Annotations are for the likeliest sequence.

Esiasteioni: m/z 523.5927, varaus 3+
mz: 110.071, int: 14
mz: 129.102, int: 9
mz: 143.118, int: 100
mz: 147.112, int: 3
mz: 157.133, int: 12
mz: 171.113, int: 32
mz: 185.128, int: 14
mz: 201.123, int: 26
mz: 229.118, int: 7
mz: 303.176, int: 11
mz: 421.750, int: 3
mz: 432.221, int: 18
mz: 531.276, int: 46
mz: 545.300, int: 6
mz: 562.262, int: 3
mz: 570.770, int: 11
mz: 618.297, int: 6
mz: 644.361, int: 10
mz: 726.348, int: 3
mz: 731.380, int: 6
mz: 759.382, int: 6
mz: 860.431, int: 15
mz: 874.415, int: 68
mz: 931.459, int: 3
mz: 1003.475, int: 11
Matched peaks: y2 +QR = 303.18, y3 +E = 432.22, y4 +I = 545.30, y8 = 1003.48, y9++ +H = 570.77, b2 +VE = 229.12, y9-NH3++ = 562.26, y12-H2O++ = 726.35, a2 = 201.12, Imm-H = 110.07
ID: VESLHTDNQIEQR - 99%
Formula: C64H105N21O25 | Theoretical neutral mass: 1567.7590 Da | Intensity explained: 25% | Backbone bonds with an ion: 6 of 12 | Taxon: Pseudomonas putida | Precursor neutral mass: 1567.756 Da

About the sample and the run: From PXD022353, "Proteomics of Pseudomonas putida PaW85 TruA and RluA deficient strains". Sample from Pseudomonas putida KT2440. The sample: strain: PaW85 (KT2440 isogenic); material: whole cells; genotype: truA deletion; medium: M9 glucose + casamino acids; time: mid-log phase. The enzyme used for digestion was trypsin. Acquisition was done on LTQ Orbitrap XL.